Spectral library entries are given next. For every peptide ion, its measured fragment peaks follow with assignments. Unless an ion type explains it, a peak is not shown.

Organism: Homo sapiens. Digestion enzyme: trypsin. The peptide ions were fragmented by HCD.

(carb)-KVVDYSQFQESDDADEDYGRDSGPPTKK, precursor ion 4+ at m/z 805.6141
240.098 [6%] "int. QE-H2O"
243.181 [5%] "a2"
248.139 [10%] "int. QF-CO"
251.103 [11%] "int. YS"
253.166 [22%] "b2-H2O"
254.149 [6%] "b2-NH3"
258.109 [25%] "int. QE"
271.176 [33%] "b2"
275.208 [10%] "y2"
276.134 [40%] "int. QF"
279.097 [6%] "int. DY"
318.093 [21%] "int. SDD"
327.204 [7%] "int. PTK"
353.221 [11%] "b3-NH3"
363.166 [6%] "int. SQF"
370.245 [48%] "b3"
424.256 [22%] "int. PPTK"
473.302 [7%] "y4"
485.273 [31%] "b4"
526.234 [6%] "int. YSQF"
570.363 [20%] "y5"
603.317 [47%] "y11++"
648.338 [29%] "b5"
660.834 [9%] "y12++"
714.413 [50%] "y7"
716.847 [8%] "y13-NH3++"
717.352 [13%] "b6-H2O"
725.351 [48%] "y13++"
735.368 [9%] "b6"
782.866 [48%] "y14++"
818.381 [58%] "y15++"
846.402 [11%] "b7-NH3"
863.427 [48%] "b7"
875.898 [66%] "y16++"
924.395 [9%] "y17-H2O++"
933.409 [44%] "y17++"
967.920 [21%] "y18-H2O++"
976.927 [100%] "y18++"
1010.498 [13%] "b8"
1032.442 [40%] "y19-H2O++"
1041.446 [74%] "y19++"
1096.966 [42%] "y20-NH3++"
1179.006 [11%] "y21++"
1205.625 [32%] "y11"
Estimated confidence: 99%

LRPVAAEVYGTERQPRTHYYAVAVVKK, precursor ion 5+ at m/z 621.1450
102.055 [12%] "immonium E"
129.102 [42%] "y1-H2O"
130.086 [13%] "y1-NH3"
136.076 [100%] "immonium Y"
143.118 [9%] "int. VA-CO"
147.112 [17%] "y1"
171.112 [11%] "int. VA"
228.170 [10%] "int. VK"
270.182 [6%] "int. VAV"
272.694 [5%] "y5++"
275.207 [30%] "y2"
304.699 [7%] "b6++"
322.229 [8%] "y6++"
369.219 [6%] "b7++"
374.280 [16%] "y3"
466.317 [10%] "b4"
473.342 [22%] "y4"
537.351 [25%] "b5"
544.381 [53%] "y5"
608.389 [22%] "b6"
643.447 [27%] "y6"
688.034 [72%] "b18+++"
701.730 [14%] "y18+++"
714.484 [28%] "y7"
737.431 [41%] "b7"
742.389 [51%] "b19+++"
756.074 [46%] "y19+++"
820.430 [43%] "b21+++"
836.510 [12%] "b8"
853.462 [6%] "b22+++"
1570.833 [9%] "b14"
Estimated confidence: 99%

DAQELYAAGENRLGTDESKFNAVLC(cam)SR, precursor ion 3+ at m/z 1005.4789
136.076 [7%] "immonium Y"
159.076 [18%] "a2"
175.119 [7%] "y1"
187.071 [23%] "b2"
200.103 [5%] "int. AQ"
258.108 [26%] "int. QE"
297.120 [6%] "b3-H2O"
315.129 [42%] "b3"
329.146 [6%] "int. AQE"
371.193 [11%] "int. QEL"
405.156 [5%] "y3-NH3"
416.178 [9%] "a4"
422.183 [4%] "y3"
426.161 [3%] "b4-H2O"
427.143 [13%] "b4-NH3"
444.172 [80%] "b4"
518.240 [3%] "y4-NH3"
529.263 [8%] "a5"
535.265 [13%] "y4"
539.246 [3%] "b5-H2O"
557.255 [20%] "b5"
634.337 [8%] "y5"
705.375 [6%] "y6"
720.322 [8%] "b6"
791.361 [6%] "b7"
819.411 [14%] "y7"
900.773 [3%] "y24+++"
966.483 [26%] "y8"
975.486 [7%] "y17-NH3++"
983.990 [14%] "y17++"
1048.517 [6%] "y18++"
1068.521 [6%] "y19-NH3++"
1077.023 [38%] "y19++"
1094.586 [5%] "y9"
1103.536 [6%] "y20-H2O++"
1112.541 [60%] "y20++"
1139.053 [4%] "y21-H2O++"
1139.554 [11%] "y21-NH3++"
1148.059 [66%] "y21++"
1181.602 [11%] "y10"
1220.595 [8%] "y22-H2O++"
1221.081 [15%] "y22-NH3++"
1229.592 [100%] "y22++"
1277.632 [7%] "y23-NH3++"
1286.133 [43%] "y23++"
1310.649 [25%] "y11"
1341.663 [7%] "y24-H2O++"
1350.658 [23%] "y24++"
1583.766 [8%] "y14"
1589.766 [3%] "b15"
1696.840 [5%] "y15"
Estimated confidence: 99%